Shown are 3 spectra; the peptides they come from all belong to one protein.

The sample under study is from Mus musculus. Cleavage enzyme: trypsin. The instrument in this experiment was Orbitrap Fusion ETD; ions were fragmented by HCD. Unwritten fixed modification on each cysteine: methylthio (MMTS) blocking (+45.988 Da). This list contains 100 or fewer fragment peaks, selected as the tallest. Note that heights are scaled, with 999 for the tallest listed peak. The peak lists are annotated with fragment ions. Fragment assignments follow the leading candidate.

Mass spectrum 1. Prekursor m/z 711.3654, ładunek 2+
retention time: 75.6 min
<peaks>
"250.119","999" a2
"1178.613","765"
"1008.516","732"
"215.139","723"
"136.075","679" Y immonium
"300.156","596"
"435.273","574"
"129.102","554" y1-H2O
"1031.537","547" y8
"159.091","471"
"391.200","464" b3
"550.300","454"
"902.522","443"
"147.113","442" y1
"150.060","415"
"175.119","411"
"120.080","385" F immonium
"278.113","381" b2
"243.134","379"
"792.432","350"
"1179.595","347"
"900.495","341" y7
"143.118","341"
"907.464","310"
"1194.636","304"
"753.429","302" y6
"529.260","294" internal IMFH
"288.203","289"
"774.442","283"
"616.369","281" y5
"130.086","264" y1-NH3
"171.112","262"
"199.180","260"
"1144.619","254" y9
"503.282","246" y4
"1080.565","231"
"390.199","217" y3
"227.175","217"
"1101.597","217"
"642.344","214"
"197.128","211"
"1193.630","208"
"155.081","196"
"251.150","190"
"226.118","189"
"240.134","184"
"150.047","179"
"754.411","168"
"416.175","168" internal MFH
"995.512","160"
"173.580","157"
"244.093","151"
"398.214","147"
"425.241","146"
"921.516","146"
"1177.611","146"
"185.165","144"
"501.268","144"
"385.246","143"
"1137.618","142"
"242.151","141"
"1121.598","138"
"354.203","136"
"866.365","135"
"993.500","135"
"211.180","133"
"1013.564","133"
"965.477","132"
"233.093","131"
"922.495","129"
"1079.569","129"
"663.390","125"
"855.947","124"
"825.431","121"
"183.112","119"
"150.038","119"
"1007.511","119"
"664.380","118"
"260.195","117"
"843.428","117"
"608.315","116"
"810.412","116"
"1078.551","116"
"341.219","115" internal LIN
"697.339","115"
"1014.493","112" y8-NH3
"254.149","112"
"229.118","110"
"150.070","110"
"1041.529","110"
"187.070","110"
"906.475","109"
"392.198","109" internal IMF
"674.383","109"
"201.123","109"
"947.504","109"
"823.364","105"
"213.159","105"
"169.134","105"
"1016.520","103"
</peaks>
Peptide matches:
1. NYIMFHLINEK 99%

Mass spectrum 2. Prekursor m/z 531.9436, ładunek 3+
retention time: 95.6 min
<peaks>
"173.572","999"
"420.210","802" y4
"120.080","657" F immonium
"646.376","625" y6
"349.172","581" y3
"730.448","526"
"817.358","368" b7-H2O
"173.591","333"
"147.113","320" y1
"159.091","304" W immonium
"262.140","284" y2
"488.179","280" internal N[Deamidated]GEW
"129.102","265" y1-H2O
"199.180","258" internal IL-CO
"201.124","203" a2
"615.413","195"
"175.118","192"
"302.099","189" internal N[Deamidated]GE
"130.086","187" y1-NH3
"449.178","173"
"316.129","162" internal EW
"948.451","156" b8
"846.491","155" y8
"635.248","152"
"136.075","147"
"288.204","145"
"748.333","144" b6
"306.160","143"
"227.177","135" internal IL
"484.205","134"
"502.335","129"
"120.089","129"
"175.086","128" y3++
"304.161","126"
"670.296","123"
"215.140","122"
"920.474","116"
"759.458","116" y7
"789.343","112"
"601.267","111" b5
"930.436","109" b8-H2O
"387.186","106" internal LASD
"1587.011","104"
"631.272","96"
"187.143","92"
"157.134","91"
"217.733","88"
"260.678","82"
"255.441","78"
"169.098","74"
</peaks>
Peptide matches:
1. IN[Deamidated]GEWFSILLASDK 95%

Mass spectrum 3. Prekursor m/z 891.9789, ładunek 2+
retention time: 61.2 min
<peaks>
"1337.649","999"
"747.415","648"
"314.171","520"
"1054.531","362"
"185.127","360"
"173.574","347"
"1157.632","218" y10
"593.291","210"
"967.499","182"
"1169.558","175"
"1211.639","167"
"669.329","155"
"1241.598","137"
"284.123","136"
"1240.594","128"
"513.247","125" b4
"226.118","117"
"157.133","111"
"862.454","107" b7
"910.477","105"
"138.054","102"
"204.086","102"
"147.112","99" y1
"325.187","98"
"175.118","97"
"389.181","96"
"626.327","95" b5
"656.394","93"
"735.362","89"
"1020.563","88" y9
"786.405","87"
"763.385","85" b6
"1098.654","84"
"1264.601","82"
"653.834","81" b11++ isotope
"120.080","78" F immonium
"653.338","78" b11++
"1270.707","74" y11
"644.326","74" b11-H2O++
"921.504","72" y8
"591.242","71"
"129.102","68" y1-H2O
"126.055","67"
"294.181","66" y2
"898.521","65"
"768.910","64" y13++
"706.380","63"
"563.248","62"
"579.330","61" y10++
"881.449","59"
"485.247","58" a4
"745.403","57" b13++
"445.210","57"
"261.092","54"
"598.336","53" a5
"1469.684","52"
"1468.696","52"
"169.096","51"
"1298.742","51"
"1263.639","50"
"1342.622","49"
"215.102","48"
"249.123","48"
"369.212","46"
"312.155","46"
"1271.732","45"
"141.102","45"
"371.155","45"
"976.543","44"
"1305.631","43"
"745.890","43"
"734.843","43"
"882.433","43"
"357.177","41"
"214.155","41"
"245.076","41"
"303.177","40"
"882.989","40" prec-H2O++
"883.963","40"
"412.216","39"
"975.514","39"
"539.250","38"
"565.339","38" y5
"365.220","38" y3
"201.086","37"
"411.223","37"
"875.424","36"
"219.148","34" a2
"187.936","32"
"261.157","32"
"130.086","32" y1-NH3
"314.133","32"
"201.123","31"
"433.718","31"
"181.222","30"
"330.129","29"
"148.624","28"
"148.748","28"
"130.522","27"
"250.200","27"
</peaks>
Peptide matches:
1. FVEHIHVLENSLAFK 99%

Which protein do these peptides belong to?
Major urinary protein 4 (Mup4, P11590).

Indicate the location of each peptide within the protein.
INGEWFSILLASDK (31-44), FVEHIHVLENSLAFK (57-71), NYIMFHLINEK (115-125).

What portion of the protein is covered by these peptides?
In residues: 40 of 178, or 22%.